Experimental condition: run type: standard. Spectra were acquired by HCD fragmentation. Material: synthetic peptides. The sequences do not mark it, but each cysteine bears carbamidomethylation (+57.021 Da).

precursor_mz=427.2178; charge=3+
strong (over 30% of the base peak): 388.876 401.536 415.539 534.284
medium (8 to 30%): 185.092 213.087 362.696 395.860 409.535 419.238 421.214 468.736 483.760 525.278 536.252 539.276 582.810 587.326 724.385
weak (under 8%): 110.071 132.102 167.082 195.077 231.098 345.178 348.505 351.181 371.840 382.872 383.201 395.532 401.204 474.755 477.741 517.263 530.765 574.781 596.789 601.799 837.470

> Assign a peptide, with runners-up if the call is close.
* DPTEIHNRGQL: 99%

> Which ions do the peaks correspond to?
110.071 imm. H, 132.102 y1, 185.092 a2, 195.077 b2-H2O, 213.087 b2, 231.098 int. TE, 362.696 y6++, 388.876 y10+++, 419.238 y7++, 421.214 p-H2O+++, 474.755 y8-H2O++, 483.760 y8++, 525.278 y9-H2O++, 534.284 y9++, 574.781 b10++, 582.810 y10++, 587.326 y5, 724.385 y6, 837.470 y7